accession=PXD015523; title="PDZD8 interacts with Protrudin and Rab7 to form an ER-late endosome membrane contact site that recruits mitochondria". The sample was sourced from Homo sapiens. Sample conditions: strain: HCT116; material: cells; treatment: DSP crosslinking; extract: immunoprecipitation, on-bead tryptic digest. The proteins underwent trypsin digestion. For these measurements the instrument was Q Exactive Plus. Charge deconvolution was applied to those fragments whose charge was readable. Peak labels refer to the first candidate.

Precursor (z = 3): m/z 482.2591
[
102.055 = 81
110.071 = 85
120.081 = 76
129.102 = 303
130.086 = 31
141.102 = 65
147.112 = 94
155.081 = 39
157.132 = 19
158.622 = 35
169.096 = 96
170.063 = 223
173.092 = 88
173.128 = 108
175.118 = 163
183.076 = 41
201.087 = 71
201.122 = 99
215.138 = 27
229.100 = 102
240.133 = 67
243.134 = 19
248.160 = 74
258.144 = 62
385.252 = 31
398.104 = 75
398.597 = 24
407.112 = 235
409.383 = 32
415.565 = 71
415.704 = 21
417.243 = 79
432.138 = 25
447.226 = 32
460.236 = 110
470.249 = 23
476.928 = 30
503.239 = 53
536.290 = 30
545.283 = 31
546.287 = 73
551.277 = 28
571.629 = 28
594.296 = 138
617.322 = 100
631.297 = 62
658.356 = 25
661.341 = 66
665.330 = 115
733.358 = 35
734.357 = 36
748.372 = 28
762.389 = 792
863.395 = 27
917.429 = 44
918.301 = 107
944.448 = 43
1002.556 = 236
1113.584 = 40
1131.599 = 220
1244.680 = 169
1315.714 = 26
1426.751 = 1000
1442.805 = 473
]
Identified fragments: 1002.556 [y8] | 1131.599 [y9] | 1244.680 [y10] | 175.118 [y1] | 617.322 [y5] | 173.092 [a2] | 102.055 [a1] | 417.243 [y3] | 546.287 [y4] | 415.565 [y10^3+] | 201.087 [b2] | 183.076 [b2-H2O] | 1113.584 [y9-H2O] | 1315.714 [y11] | 658.356 [y11^2+]
Likeliest peptide: EALEKEKAEIER (very high)
Modifications: none
Elemental formula: C61H105N17O23
Theoretical neutral mass: 1443.7569 Da
Explained intensity: 22%
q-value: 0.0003
Protein match: Microfibrillar-associated protein 1 (MFAP1, P55081)
Residues: 295-306
Order not shown by the fragments: K5-K7, I10-E11